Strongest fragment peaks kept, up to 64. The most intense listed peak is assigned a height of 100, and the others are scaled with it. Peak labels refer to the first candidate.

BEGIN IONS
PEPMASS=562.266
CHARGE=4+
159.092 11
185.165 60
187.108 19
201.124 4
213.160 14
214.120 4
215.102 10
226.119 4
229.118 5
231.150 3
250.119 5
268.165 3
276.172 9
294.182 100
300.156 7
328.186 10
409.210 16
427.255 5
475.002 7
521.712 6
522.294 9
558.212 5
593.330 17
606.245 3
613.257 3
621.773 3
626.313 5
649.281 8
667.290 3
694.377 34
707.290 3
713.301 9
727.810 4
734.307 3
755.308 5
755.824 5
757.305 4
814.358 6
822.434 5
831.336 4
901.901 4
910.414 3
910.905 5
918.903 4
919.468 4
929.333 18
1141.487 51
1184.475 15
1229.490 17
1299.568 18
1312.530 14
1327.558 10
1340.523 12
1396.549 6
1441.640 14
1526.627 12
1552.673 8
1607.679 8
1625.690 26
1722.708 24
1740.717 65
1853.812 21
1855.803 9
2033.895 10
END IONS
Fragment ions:
294.182: y2
409.210: y3
522.294: y4
593.330: y5
694.377: y6
822.434: y7
910.414: y15^2+
2033.895: y17
213.160: b2
328.186: b3
427.255: b4
1141.487: b10
1327.558: b11
1552.673: b13
276.172: y2-H2O
649.281: y11-H2O^2+
713.301: y12-H2O^2+
901.901: y15-NH3^2+
185.165: a2
1299.568: a11
187.108: internal-DV-CO
201.124: internal-LD-CO
214.120: internal-VN
215.102: internal-DV
226.119: internal-PQ
229.118: internal-LD
300.156: internal-AID
626.313: internal-PQTAID
159.092: immonium W
Matches:
1. VLDVVNYQGDWPQTAIDFK + a calcium ion in place of two protons (+37.947 Da) (site open): fairly high, 90%

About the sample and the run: The sample derives from Flavobacterium johnsoniae. Sample details: strain: CJ1827 (streptomycin-resistant derivative of ATCC 17061); material: cell lysate; medium: Casitone Yeast Extract (CYE); extract: anti-GFP co-immunoprecipitation after DSSO cross-linking. Proteolysis: trypsin. The spectra were recorded on Q Exactive Plus. Fragment m/z values are singly charged equivalents where a charge could be assigned, and as recorded otherwise.